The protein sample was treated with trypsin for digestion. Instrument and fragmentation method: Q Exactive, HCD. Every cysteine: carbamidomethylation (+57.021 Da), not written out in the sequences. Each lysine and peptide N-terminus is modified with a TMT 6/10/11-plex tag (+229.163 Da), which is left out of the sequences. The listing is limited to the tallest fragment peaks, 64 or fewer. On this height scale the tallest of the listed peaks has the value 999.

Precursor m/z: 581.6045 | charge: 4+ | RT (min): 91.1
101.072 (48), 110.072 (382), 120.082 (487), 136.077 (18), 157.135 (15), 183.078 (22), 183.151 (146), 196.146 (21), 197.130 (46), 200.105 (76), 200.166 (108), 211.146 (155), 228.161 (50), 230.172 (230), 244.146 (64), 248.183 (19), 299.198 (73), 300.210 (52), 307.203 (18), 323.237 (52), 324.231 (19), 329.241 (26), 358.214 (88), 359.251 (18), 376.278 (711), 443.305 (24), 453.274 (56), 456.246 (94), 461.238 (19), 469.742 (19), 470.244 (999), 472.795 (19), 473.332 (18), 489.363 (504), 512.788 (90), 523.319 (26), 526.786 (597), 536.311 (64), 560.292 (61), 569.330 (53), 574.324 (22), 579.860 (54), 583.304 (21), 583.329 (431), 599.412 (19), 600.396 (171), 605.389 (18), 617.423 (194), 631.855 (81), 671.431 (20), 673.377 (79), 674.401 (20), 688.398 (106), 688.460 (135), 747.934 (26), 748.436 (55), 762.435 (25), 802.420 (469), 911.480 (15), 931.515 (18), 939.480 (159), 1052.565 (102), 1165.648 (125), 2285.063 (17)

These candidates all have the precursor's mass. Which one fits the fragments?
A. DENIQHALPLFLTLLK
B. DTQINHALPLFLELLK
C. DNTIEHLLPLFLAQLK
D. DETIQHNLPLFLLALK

Best fit: C

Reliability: probable
Peak identities:
Imm-Q: 101.072
Imm-H: 110.072
Imm-F: 120.082
internal-LP-CO: 183.151
internal-AQ: 200.105
internal-LP: 211.146
whole tag: 230.172
internal-LLP: 324.231
internal-PLF: 358.214
y1-NH3: 359.251
y1: 376.278
b6-H2O++: 461.238
b6++: 470.244
y2: 489.363
b7++: 526.786
b3: 560.292
b8-H2O++: 574.324
b8++: 583.329
y3-H2O: 599.412
y3-NH3: 600.396
y3: 617.423
b9++: 631.855
y4-NH3: 671.431
b4: 673.377
b10++: 688.398
y4: 688.460
b5: 802.420
a6: 911.480
b6: 939.480
b7: 1052.565
b8: 1165.648